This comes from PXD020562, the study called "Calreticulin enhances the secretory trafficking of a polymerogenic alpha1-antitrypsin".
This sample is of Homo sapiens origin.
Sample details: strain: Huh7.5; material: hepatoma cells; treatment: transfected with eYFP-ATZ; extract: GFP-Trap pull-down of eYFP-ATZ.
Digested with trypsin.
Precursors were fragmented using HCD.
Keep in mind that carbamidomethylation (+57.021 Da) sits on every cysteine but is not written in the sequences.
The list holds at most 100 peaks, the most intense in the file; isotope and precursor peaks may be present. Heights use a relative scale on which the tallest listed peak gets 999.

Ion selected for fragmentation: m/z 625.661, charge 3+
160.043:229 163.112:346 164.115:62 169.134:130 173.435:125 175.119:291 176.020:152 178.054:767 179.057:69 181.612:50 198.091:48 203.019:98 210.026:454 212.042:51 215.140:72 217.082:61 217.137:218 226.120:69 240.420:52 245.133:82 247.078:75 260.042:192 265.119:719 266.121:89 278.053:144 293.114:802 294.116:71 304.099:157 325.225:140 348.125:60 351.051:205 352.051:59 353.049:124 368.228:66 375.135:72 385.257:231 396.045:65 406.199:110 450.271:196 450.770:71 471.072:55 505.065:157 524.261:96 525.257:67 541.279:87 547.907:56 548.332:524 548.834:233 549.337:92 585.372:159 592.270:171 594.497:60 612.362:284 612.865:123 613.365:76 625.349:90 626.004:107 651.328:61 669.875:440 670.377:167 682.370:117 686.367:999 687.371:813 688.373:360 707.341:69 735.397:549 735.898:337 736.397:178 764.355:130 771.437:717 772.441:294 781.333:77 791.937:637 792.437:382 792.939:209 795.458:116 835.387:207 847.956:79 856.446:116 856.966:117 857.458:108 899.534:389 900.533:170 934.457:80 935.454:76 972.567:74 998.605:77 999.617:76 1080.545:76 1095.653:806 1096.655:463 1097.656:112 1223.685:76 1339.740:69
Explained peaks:
175.119,y1
217.082,int. ES
217.137,int. IM-CO
226.120,int. GAP
245.133,int. IM
247.078,int. MD
265.119,a2
266.121,a2 isotope
293.114,b2
294.116,b2 isotope
304.099,int. MDG
325.225,int. PVK
368.228,y3-NH3
375.135,int. MDGA
385.257,y3
406.199,b3
450.271,y8 2+
450.770,y8 2+ isotope
548.332,y10 2+
548.834,y10 2+ isotope
549.337,y10 2+ 2nd isotope
585.372,y5
612.362,y12 2+
612.865,y12 2+ isotope
613.365,y12 2+ 2nd isotope
669.875,y13 2+
670.377,y13 2+ isotope
735.397,y14 2+
735.898,y14 2+ isotope
736.397,y14 2+ 2nd isotope
771.437,y7
772.441,y7 isotope
791.937,y15 2+
792.437,y15 2+ isotope
792.939,y15 2+ 2nd isotope
899.534,y8
900.533,y8 isotope
998.605,y9
1095.653,y10
1096.655,y10 isotope
1097.656,y10 2nd isotope
Putative peptide: YEIMDGAPVKGESIPIR (0.99)
Modifications: none; Intensity explained: 57%; From protein: Vacuolar protein sorting-associated protein 26A (VPS26A, O75436); Position in protein: 233-249; Stretches of unproven order: Y1-E2, G6-A7, G11-E12, S13-I14, P15-I16